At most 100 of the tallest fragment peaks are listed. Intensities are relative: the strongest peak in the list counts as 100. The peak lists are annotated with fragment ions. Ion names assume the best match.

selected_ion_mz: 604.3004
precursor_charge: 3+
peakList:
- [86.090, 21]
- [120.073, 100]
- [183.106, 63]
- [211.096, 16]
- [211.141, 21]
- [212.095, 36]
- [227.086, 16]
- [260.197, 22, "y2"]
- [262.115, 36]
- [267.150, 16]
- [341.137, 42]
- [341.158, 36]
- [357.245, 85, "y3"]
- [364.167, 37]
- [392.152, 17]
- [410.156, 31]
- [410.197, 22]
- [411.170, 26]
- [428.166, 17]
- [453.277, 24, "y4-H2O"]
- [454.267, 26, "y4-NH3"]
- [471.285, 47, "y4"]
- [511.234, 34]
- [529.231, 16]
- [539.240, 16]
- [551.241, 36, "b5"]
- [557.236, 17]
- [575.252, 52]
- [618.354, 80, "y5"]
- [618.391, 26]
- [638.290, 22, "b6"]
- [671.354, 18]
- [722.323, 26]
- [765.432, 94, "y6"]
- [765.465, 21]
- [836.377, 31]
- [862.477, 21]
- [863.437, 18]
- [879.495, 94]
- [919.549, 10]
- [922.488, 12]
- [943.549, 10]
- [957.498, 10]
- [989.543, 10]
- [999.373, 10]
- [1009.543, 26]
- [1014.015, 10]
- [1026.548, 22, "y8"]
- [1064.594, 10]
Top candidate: [Gln->pyro-Glu]-QVPNESFFNFFNPLK
Probability correct: 0.99
PTMs: cyclisation to pyroglutamate on the N-terminus
Molecular formula: C88H119N19O23
Monoisotopic mass: 1809.8726 Da
Precursor mass error: +3.7 ppm
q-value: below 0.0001

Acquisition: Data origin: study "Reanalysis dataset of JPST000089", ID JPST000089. The sample originates from Homo sapiens. Experimental condition: strain: TIG-120; material: dermal fibroblast cells. The proteins were cleaved with trypsin. Acquisition was done on TripleTOF 5600.